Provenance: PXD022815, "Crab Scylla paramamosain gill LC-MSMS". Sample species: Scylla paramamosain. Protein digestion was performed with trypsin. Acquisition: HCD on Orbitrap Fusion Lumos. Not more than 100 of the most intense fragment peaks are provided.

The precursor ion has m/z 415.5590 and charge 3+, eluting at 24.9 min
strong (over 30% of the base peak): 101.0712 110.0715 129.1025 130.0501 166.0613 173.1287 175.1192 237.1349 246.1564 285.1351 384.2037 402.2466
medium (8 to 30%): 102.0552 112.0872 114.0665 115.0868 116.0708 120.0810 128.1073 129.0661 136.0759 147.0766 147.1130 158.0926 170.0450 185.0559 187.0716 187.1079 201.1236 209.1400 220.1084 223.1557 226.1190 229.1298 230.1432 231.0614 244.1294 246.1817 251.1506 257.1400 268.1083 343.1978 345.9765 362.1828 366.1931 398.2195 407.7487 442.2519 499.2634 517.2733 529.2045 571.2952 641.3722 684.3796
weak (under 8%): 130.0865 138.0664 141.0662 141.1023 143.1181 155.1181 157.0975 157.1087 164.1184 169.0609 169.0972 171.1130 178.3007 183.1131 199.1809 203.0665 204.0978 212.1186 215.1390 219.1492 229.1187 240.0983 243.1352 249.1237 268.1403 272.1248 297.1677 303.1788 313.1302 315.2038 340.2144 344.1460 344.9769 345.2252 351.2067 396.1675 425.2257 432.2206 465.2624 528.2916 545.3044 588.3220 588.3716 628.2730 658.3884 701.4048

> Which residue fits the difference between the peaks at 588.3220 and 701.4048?
Measured gap 113.0828 versus residue mass 113.0841: a match to leucine or isoleucine (L/I).

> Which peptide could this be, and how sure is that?
TVDDILEQRR
Certainty: high, 99%

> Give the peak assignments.
imm Q 101.0712; imm E 102.0552; imm R-NH3 112.0872; y1-H2O 157.1087; y1-NH3 158.0926; a2 173.1287; y1 175.1192; b2-H2O 183.1131; b2 201.1236; y3 2+ 230.1432; internal-DDI 344.1460; y5 2+ 351.2067; y6 2+ 407.7487; y3-NH3 442.2519; y7 2+ 465.2624; y4-NH3 571.2952; y4 588.3220; y5-NH3 684.3796; y5 701.4048

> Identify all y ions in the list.
y1, y3, y4, y5, y6 and y7.

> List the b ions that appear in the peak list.
b2.

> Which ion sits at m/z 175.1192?
The peak at m/z 175.1192 is assigned to y1, which represents the last residue (R), charge 1+.